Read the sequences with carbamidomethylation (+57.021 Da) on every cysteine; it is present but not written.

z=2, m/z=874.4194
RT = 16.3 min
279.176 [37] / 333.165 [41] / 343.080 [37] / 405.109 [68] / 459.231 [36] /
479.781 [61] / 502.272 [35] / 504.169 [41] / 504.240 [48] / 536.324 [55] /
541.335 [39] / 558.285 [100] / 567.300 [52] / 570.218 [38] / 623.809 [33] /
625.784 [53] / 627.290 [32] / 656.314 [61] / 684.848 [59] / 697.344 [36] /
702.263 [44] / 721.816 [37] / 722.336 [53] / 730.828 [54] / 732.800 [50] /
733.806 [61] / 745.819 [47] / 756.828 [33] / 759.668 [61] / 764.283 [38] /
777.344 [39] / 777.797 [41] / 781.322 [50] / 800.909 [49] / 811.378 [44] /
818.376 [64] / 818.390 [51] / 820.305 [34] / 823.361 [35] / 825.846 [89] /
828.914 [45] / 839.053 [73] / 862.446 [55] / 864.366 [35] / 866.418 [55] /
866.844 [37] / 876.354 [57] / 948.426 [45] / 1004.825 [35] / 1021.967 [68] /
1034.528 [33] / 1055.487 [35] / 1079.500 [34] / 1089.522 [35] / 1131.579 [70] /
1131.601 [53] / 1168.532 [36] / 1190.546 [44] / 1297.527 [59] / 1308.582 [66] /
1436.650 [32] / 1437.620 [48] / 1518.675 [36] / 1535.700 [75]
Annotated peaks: 558.285 y_5, 623.809 y_11²⁺, 811.378 b_7, 948.426 b_8, 1034.528 y_9, 1131.579 y_10, 1190.546 b_10, 1518.675 y_13-NH3, 1535.700 y_13
Leading candidate: LVCEDPPHELPQEGK
Estimated confidence: 0.99
Modified residues: only the fixed ones
Monoisotopic mass: 1746.8247 Da
Explained intensity: 15%
Bond coverage: 7 of 14
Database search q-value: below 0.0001
Measured neutral mass: 1746.824 Da
Stretches of unproven order: L1-V2, C3-E4, E9-L10, P11-K15

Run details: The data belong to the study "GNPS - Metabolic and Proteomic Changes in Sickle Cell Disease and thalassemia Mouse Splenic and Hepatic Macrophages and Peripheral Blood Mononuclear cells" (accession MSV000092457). The sample was taken from Mus musculus. Conditions of this sample: material: spleen macrophages; health: beta-thalassemia; genotype: Hbbth3/+ (heterozygous beta1/beta2 globin deletion). The digestion used trypsin. Mass spectrometer: timsTOF Pro 2.